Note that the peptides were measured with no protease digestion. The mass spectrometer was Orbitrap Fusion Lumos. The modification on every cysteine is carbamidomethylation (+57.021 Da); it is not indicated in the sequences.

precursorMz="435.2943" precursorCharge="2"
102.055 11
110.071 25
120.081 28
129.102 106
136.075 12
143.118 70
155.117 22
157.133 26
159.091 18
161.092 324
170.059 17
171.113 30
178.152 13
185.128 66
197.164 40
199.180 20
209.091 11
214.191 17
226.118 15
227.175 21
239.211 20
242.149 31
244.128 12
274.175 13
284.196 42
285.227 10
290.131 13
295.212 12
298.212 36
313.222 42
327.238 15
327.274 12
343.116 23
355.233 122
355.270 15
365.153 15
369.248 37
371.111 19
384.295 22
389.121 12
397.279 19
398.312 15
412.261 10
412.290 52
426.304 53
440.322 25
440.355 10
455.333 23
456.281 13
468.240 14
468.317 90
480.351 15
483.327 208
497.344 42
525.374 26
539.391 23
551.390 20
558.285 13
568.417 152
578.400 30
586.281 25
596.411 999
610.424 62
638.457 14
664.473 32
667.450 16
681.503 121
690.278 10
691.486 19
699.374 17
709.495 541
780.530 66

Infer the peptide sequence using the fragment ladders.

The precursor, m/z 435.2943 with charge state 2+, has neutral mass 868.574 Da.

b series, N-terminal end first, starting from the mass of a proton (1.007):
b? 313.222: +312.215 = tentatively R + R
b? 412.290: +99.068 = V
b? 483.327: +71.037 = A
b? 596.411: +113.084 = L/I
b? 709.495: +113.084 = L/I
b? 780.530: +71.035 = A
The gap from the last b ion to the whole peptide (MH+, less water) is 71.04, which corresponds to A

The steps fix [312.215]VALLAA, where a mass stands for residues that they leave open. L stands for leucine or isoleucine, which have the same mass.

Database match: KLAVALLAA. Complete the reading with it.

KLA weighs 312.216, for the gap of 312.215.
The peptide's calculated mass is 868.575 Da.

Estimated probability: 0.95
Fragment annotation:
- 161.092: y2
- 274.175: y3
- 313.222: b3
- 412.290: b4
- 483.327: b5
- 596.411: b6
- 709.495: b7
- 780.530: b8
- 369.248: y4-H2O
- 295.212: b3-H2O
- 578.400: b6-H2O
- 691.486: b7-H2O
- 214.191: a2
- 285.227: a3
- 384.295: a4
- 455.333: a5
- 568.417: a6
- 681.503: a7
- 143.118: AV-CO internal
- 157.133: LA-CO internal
- 171.113: AV internal
- 185.128: LA internal
- 199.180: LL-CO internal
- 227.175: LL internal
- 242.149: AVA internal
- 284.196: LAV internal
- 298.212: ALL internal
- 355.233: LAVA internal
- 397.279: VALL internal